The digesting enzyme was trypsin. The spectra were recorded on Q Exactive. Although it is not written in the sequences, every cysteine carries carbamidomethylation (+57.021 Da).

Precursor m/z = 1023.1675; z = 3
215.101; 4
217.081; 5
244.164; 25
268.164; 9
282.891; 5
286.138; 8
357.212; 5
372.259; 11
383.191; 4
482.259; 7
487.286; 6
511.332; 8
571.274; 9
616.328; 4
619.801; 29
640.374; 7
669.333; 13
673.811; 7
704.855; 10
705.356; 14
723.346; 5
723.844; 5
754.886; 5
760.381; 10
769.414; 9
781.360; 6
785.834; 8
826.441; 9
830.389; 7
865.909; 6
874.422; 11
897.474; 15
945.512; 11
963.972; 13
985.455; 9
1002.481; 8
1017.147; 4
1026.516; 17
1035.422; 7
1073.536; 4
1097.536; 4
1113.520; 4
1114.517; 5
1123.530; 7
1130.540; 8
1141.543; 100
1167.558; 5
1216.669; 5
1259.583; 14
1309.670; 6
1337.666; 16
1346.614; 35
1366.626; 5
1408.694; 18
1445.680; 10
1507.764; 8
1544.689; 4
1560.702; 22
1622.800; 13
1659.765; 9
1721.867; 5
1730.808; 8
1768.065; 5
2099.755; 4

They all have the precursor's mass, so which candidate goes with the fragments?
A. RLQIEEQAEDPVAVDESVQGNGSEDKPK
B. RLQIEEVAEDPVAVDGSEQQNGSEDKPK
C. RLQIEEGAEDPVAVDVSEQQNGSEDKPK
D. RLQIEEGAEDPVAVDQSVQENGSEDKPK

Option: C; peptide: RLQIEEGAEDPVAVDVSEQQNGSEDKPK. Matched ions (b and y): 15 for A, 16 for B, 36 for C and 30 for D.

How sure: 99%
Explained peaks:
215.101	VD internal
217.081	SE internal
244.164	y2
268.164	PVA internal
286.138	AVD internal
372.259	y3
383.191	DPVA internal
482.259	PVAVD internal
487.286	y4
511.332	b4
571.274	b10^2+
616.328	y5
619.801	b11^2+
640.374	b5
669.333	b12^2+
673.811	y12^2+
704.855	b13^2+
705.356	b13^2+ iso1
723.346	y13^2+
723.844	y13^2+ iso1
760.381	y7
769.414	b6
826.441	b7
830.389	y15^2+
865.909	y16^2+
874.422	y8
897.474	b8
963.972	y18^2+
985.455	y9-NH3
1002.481	y9
1017.147	parent-H2O^3+
1026.516	b9
1097.536	b20^2+
1113.520	y10-NH3
1114.517	y10-NH3 iso1
1123.530	b10-H2O
1130.540	y10
1141.543	b10
1259.583	y11
1309.670	a12
1337.666	b12
1346.614	y12
1408.694	b13
1445.680	y13
1507.764	b14
1560.702	y14
1622.800	b15
1659.765	y15
1721.867	b16
1730.808	y16